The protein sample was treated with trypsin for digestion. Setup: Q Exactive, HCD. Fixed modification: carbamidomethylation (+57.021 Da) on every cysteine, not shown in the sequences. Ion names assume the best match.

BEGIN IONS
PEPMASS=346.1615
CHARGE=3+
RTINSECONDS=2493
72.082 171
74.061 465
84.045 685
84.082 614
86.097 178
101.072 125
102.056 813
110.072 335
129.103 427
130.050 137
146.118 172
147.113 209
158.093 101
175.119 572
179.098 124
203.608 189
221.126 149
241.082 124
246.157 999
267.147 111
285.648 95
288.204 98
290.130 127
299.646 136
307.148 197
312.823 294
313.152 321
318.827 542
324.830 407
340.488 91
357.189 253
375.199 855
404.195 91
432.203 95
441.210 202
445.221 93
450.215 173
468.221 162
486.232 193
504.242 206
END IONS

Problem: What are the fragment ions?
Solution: 175.119: y(1) +R | 246.157: y(2) +A | 375.199: y(3) +E | 504.242: y(4) +E | 445.221: y(7)(2+) +KQE | 404.195: b(3) +M(ox)KQ | 158.093: y(1)-NH3 | 357.189: y(3)-H2O | 179.098: y(3)-H2O(2+) | 486.232: y(4)-H2O | 324.830: p-CH4SO(3+) | 340.488: p-NH3(3+) | 84.045: imm. E-H2O | 84.082: imm. K-NH3 | 101.072: imm. Q | 102.056: imm. E

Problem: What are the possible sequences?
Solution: M(ox)KQEEEAR
Posterior probability: 99%

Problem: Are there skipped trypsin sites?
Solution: The chain stayed uncut after K2, which makes 1.

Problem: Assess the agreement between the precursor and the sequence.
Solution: Computed m/z 346.1624, giving -2.7 ppm error.